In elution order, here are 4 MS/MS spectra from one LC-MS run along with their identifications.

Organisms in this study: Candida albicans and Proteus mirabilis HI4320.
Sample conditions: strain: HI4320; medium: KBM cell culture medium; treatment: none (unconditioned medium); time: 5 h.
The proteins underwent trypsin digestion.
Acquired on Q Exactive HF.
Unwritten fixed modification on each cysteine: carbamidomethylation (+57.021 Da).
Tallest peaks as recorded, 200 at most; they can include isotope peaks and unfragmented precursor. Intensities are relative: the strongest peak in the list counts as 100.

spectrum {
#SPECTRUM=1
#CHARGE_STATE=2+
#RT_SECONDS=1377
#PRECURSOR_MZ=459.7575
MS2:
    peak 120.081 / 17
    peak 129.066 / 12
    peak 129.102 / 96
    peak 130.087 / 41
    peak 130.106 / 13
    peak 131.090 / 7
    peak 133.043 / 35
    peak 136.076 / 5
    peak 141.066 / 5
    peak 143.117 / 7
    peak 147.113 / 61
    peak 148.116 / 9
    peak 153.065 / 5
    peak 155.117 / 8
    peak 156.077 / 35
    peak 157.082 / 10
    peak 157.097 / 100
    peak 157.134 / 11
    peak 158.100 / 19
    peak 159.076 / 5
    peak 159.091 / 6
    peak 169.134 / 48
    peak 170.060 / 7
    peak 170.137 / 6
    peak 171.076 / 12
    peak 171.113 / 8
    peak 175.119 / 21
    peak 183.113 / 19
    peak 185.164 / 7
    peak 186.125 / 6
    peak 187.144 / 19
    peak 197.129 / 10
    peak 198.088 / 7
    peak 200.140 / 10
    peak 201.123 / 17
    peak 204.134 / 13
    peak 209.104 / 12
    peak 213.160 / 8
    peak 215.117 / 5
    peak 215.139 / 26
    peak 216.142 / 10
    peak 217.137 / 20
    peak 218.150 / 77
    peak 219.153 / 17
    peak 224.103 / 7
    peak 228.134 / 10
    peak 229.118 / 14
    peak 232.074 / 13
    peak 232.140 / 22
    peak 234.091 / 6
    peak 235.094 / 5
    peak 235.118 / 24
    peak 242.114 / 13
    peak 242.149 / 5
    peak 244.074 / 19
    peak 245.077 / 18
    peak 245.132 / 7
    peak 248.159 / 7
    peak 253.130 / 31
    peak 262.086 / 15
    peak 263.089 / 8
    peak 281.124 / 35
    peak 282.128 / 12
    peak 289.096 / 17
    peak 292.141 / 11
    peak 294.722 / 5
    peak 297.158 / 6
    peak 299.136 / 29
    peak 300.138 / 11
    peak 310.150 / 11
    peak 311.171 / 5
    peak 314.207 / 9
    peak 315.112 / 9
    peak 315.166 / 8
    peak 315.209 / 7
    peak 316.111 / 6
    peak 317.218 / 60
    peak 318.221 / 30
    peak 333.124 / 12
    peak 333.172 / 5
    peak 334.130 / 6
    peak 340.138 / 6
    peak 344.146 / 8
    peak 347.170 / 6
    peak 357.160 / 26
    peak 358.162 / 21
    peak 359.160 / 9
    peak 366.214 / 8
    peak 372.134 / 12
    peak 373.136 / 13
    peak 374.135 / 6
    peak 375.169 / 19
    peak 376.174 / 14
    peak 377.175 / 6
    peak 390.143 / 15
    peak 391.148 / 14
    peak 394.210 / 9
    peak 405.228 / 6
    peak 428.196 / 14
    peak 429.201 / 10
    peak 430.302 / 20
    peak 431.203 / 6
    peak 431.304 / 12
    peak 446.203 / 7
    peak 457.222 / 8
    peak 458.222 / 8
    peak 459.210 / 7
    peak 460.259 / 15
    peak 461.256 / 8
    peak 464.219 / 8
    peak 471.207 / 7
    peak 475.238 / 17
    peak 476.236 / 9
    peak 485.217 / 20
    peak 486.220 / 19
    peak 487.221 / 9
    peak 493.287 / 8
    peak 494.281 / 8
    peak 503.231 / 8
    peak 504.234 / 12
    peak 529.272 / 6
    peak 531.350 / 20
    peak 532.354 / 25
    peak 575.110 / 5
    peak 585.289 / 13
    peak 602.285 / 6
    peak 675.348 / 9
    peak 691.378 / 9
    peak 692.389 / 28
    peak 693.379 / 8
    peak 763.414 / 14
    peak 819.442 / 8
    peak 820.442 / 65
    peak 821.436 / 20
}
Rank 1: VGACTIVAK
Match probability: 99%
Peak annotations:
ion	m/z
a2	129.10
y1-17	130.09
a2 M+1	130.11
y1-17 M+1	131.09
C(cam) immonium	133.04
y1	147.11
y1 M+1	148.12
b2	157.10
b2 M+1	158.10
a3	200.14
y2-17	201.12
y2	218.15
y2 M+1	219.15
b3	228.13
int GAC	289.10
int TIV	314.21
int ACT-18	315.11
y3	317.22
int ACT	333.12
int ACT M+1	334.13
int CTI-18	357.16
int CTI	375.17
int GACT	390.14
y4	430.30
y4 M+1	431.30
b5-18	471.21
y5	531.35
y6	691.38
y8	819.44

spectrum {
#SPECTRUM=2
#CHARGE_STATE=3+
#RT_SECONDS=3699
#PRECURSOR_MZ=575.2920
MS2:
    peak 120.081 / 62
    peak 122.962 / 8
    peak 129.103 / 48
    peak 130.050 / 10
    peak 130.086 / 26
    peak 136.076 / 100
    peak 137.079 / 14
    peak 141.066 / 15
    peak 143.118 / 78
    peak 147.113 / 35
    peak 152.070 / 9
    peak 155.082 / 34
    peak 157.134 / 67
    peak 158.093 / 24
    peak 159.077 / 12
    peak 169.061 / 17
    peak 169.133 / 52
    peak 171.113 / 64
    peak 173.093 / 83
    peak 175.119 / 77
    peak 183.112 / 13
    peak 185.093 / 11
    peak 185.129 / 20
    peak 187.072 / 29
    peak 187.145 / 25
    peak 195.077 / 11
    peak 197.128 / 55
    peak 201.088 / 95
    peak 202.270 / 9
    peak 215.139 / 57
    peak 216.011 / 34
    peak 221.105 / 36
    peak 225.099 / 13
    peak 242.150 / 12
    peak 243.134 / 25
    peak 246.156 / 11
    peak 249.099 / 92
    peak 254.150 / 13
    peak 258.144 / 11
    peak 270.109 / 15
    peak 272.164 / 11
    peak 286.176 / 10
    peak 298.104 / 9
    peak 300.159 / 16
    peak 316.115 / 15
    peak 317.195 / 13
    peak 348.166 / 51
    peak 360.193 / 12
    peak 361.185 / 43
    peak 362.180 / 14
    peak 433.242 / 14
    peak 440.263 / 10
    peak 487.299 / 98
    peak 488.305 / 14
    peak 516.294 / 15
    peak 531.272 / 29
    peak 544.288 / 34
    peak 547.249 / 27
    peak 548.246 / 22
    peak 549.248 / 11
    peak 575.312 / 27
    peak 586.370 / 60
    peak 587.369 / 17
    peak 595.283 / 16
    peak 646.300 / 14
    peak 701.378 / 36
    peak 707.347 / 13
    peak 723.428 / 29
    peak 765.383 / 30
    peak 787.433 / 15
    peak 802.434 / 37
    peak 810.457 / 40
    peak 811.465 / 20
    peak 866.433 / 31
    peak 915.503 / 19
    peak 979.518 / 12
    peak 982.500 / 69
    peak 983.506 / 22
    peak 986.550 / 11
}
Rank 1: AEIEGEIGDSHVGLAAR
Match probability: 99%
Peak annotations:
ion	m/z
y1-17	158.09
a2	173.09
y1	175.12
b2	201.09
int GLA	242.15
y2	246.16
a3	286.18
int EGE-18	298.10
int EGE	316.12
y3	317.20
y5	487.30
y5 M+1	488.31
y6	586.37
y6 M+1	587.37
y7	723.43
y8	810.46
y8 M+1	811.47
y10	982.50
y10 M+1	983.51

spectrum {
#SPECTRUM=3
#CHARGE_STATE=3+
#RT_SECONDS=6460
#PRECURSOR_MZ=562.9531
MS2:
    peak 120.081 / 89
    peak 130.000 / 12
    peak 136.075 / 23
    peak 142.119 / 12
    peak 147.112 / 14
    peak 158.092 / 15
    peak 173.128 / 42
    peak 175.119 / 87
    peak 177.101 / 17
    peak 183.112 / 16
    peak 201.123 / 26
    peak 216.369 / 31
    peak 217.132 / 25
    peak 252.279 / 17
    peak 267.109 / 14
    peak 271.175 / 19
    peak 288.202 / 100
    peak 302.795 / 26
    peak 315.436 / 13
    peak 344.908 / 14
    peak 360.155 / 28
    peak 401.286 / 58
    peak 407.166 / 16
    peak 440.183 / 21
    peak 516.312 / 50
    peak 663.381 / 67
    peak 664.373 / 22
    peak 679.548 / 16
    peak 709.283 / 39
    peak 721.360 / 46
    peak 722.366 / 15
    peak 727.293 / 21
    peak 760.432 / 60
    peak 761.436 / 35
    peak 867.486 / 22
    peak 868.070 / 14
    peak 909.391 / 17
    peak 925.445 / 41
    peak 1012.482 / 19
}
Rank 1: SQSHEGTISPFDILR
Match probability: 99%
Peak annotations:
ion	m/z
F immonium	120.08
y1-17	158.09
int IS-28	173.13
y1	175.12
int IS-18	183.11
int IS	201.12
int HE	267.11
y2-17	271.18
y2	288.20
int PFD	360.16
y3	401.29
b4	440.18
y4	516.31
y5	663.38
b7-18	709.28
b7	727.29
y6	760.43
y6 M+1	761.44

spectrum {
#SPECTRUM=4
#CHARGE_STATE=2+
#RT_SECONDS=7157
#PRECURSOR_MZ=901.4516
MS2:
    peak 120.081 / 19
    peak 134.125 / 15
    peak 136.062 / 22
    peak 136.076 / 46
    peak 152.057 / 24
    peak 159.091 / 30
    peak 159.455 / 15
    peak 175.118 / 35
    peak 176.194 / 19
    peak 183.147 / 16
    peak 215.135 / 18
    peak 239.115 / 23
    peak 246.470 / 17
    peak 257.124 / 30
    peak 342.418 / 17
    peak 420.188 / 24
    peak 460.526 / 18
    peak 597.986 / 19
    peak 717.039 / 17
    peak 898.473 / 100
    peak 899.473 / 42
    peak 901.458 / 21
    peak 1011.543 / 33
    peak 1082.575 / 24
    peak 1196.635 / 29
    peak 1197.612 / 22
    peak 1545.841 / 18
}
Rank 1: QQYWNALPLENAGAAR
Match probability: 90%
Peak annotations:
ion	m/z
Y immonium	136.08
W immonium	159.09
y1	175.12
b2-18	239.12
b2	257.12
b3	420.19
y9	898.47
y9 M+1	899.47
y10	1011.54
y12	1196.64